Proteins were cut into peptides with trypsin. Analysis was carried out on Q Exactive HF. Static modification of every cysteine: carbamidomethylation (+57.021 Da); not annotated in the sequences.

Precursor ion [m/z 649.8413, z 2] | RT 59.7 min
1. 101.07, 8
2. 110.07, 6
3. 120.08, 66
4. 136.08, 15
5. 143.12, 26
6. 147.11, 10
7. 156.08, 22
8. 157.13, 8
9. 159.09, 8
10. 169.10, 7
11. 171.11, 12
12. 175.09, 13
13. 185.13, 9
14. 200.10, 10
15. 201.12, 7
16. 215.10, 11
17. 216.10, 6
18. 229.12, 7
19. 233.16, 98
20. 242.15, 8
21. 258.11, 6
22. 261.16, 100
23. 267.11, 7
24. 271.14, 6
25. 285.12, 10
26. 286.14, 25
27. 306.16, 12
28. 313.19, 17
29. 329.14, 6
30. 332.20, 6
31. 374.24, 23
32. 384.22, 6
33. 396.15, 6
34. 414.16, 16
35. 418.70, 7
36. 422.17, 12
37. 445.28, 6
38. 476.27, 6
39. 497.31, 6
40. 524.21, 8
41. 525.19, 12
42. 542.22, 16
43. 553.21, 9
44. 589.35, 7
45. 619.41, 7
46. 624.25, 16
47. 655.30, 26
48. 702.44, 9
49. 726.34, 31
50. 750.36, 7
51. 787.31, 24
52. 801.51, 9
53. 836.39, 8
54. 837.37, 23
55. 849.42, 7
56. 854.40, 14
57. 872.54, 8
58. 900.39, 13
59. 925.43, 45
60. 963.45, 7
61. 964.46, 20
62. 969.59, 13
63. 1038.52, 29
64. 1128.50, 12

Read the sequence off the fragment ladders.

The precursor appears at m/z 649.8413 with charge 2+; its neutral mass is 1297.668 Da.

y series, read from the C-terminus, beginning at water plus a proton (19.018):
y1 156.08: +137.06 = H
y2 285.12: +129.04 = E
y3 414.16: +129.04 = E
y4 542.22: +128.06 = Q
y5 655.30: +113.08 = L/I
y6 726.34: +71.04 = A
y7 854.40: +128.06 = Q
y8 925.43: +71.03 = A
y9 1038.52: +113.09 = L/I
Last y -> MH+ (whole peptide): 260.16 = a gap consistent with F + L/I

Reading from the N-terminal end, the b series starts at a proton (1.007):
b2 261.16: +260.15 = a gap consistent with F + L/I
b3 374.24: +113.08 = L/I
b4 445.28: +71.04 = A

These steps get as far as <gap 260.15>LAQALQEEH, leaving the gaps open. L = Leu or Ile.

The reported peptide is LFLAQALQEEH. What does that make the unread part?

260.15 Da is LF, whose residues add up to 260.152.
Calculated mass 1297.667 Da; observed 1297.668 Da.

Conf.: near certain, 99%
Fragment matches:
* 101.07 = imm(Q)
* 110.07 = imm(H)
* 120.08 = imm(F)
* 156.08 = y1
* 157.13 = int(LA-CO)
* 185.13 = int(LA)
* 200.10 = int(AQ)
* 233.16 = a2
* 242.15 = int(LQ)
* 258.11 = int(QE)
* 261.16 = b2
* 267.11 = y2-H2O
* 271.14 = int(AQA)
* 285.12 = y2
* 313.19 = int(LAQ)
* 332.20 = int(FLA)
* 374.24 = b3
* 384.22 = int(LAQA)
* 396.15 = y3-H2O
* 414.16 = y3
* 418.70 = y7-H2O^2+
* 445.28 = b4
* 524.21 = y4-H2O
* 525.19 = y4-NH3
* 542.22 = y4
* 655.30 = y5
* 726.34 = y6
* 836.39 = y7-H2O
* 837.37 = y7-NH3
* 854.40 = y7
* 925.43 = y8
* 1038.52 = y9